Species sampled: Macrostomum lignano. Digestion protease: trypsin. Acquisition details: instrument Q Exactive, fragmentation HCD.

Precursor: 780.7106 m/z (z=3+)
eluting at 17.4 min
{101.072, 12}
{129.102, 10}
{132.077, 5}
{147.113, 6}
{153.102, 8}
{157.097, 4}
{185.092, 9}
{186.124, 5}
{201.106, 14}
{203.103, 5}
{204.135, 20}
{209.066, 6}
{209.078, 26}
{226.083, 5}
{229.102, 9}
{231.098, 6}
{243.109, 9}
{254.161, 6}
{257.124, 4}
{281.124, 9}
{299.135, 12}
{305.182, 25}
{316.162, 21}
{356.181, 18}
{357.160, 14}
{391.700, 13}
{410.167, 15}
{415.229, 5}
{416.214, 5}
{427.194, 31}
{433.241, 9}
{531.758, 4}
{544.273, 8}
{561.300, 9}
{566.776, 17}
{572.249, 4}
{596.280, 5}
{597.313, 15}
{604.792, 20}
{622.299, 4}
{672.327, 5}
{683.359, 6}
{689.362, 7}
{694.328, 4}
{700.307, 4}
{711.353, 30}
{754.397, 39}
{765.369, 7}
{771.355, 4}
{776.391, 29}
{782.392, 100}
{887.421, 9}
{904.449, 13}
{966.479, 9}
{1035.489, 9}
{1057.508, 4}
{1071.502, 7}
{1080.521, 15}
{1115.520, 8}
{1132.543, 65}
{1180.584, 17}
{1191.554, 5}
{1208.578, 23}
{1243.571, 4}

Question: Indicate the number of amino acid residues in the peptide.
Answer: 22 amino acid residues.

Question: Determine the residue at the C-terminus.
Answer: Residue: lysine (K).

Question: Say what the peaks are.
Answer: 782.392 = b_8; 1132.543 = y_10; 754.397 = a_8; 427.194 = int(PSNQ); 711.353 = b_7; 776.391 = y_7; 305.182 = y_3; 1208.578 = b_12; 604.792 = b_12²⁺; 204.135 = y_2; 356.181 = b_7²⁺; 1180.584 = a_12; 566.776 = y_10²⁺; 597.313 = b_6; 1080.521 = b_11; 357.160 = int(QPM); 201.106 = int(PM-CO); 391.700 = b_8²⁺; 904.449 = y_8; 299.135 = int(PSN); 101.072 = imm(Q); 129.102 = y_1-H2O; 561.300 = y_5; 966.479 = b_10; 185.092 = int(PS); 1035.489 = y_9; 281.124 = int(PSN-H2O); 243.109 = int(NQ); 229.102 = int(PM); 433.241 = y_4; 887.421 = y_8-NH3; 1115.520 = y_10-NH3; 544.273 = y_5-NH3; 689.362 = y_6; 765.369 = b_8-NH3; 683.359 = a_7; 147.113 = y_1; 254.161 = b_2; 186.124 = y_2-H2O; 416.214 = y_4-NH3; 672.327 = y_6-NH3; 1191.554 = b_12-NH3; 596.280 = b_12-NH3²⁺; 415.229 = y_4-H2O; 700.307 = int(PMQSQQ); 1243.571 = y_11-NH3; 257.124 = int(QQ); 771.355 = y_14-NH3²⁺; 157.097 = int(PS-CO); 694.328 = b_7-NH3; 531.758 = b_11-H2O²⁺; 572.249 = int(PMQSQ)

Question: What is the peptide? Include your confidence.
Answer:
  RPASANNAPSNQPMQSQQQTGK (99%)

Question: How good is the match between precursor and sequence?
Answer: Using the theoretical m/z of 780.7085, one obtains an error of +2.7 ppm.

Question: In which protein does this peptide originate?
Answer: RRM domain-containing protein (BOX15_Mlig001018g11, A0A267GLZ9), residues 55 to 76; it is shared, with other genes numbering 1.

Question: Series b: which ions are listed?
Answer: b2, b6, b7, b8, b10, b11 and b12.